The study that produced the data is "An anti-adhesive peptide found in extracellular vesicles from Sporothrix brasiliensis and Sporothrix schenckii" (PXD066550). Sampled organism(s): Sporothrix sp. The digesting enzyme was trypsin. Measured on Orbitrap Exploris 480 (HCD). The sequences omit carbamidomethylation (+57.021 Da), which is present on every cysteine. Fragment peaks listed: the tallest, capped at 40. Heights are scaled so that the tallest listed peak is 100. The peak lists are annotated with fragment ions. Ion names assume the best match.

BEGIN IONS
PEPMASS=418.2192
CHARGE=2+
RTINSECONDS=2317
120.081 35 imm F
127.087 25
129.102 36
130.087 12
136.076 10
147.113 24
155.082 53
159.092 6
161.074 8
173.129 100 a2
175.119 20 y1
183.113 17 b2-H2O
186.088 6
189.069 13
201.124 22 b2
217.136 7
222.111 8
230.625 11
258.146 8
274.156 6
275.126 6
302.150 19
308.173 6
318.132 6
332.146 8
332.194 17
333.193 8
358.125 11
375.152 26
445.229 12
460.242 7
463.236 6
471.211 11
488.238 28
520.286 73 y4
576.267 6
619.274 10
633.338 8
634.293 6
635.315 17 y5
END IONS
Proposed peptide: TVDPFTR (prob. 0.85)
Modified residues: none
Intensity explained: 39%